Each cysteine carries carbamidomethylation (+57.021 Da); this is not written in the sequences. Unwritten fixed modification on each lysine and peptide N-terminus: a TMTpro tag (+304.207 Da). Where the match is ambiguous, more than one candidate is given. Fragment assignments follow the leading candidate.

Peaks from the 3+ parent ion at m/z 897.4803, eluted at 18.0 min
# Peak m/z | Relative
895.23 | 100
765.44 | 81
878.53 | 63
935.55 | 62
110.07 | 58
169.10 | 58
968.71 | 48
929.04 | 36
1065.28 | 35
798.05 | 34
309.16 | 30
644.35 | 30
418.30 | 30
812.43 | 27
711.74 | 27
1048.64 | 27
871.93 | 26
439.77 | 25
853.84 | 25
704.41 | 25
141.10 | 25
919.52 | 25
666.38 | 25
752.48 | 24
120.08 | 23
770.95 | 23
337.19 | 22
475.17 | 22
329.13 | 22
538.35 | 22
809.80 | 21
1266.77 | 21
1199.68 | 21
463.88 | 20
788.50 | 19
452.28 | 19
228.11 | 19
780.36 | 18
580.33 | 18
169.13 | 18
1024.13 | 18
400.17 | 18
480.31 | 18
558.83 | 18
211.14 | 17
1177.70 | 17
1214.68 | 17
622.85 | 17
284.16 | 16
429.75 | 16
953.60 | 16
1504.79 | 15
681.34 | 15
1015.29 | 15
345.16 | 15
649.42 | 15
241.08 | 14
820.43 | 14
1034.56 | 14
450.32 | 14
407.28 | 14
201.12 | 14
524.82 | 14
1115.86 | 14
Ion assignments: y6 = 644.35, y8 +PA = 812.43, b1 +F = 452.28, b3 +VD = 666.38, b4 +V = 765.44, b5 +L = 878.53, b6 +G = 935.55, b7 +L = 1048.64, b11-H2O = 1504.79, internal SVP = 284.16, internal PAC = 329.13, internal PAPA = 337.19, imm F = 120.08
Sequence: FVDVLGLEEESLGSVPAPACALL
Assignment confidence: 0.90
PTMs: only the fixed ones; Monoisotopic mass: 2689.4209 Da; Precursor error: -0.7 ppm; Explained intensity: 26%; Protein match: Ubiquitin carboxyl-terminal hydrolase isozyme L1 (UCHL1, P09936); Species: Homo sapiens; Specificity: one end was not made by the enzyme

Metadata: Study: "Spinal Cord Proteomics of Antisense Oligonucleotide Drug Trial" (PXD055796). The material is from Homo sapiens. The protein sample was treated with trypsin for digestion. Recorded with HCD fragmentation (instrument: Orbitrap Astral).